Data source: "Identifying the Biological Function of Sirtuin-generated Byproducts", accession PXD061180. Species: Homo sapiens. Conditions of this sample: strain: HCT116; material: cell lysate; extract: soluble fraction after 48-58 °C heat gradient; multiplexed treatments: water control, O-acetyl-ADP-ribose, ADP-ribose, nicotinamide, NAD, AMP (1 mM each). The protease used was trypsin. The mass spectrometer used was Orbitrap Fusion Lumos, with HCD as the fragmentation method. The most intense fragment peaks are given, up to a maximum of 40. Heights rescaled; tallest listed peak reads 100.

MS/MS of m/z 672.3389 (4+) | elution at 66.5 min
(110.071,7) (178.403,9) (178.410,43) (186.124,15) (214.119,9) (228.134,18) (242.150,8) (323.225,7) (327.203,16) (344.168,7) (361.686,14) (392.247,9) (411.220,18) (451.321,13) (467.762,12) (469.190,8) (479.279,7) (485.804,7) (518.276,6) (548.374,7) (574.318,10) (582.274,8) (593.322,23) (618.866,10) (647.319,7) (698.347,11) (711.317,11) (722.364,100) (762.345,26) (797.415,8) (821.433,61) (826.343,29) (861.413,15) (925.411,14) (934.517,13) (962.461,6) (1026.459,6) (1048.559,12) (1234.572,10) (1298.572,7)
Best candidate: [TMTpro]-SSNEVLNVIQGNTTVDELM[Oxidation]M[Oxidation]R (99%)
Modified residues: a TMTpro tag on the N-terminus, oxidation on M19 and oxidation on M20; Molecular formula: C104[13C]7H189N29[15N]2O41S2; Calculated monoisotopic mass: 2685.3274 Da; Error: -0.3 ppm; Backbone bonds with an ion: 14 of 20; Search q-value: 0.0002; Measured neutral mass: 2685.326 Da
Peak labels: y(3) (469.190), y(4) (582.274), y(5) (711.317), y(6) (826.343), y(7) (925.411), y(8) (1026.459), y(11) (1298.572), b(1) (392.247), b(2) (479.279), b(3) (593.322), b(4) (722.364), b(5) (821.433), b(6) (934.517), b(7) (1048.559), y(4)-CH4SO (518.276), y(5)-CH4SO (647.319), y(6)-CH4SO (762.345), y(7)-CH4SO (861.413), y(8)-CH4SO (962.461), y(11)-CH4SO (1234.572), internal NV-CO (186.124), internal NV (214.119), internal LN (228.134), internal IQ (242.150), internal VLN (327.203)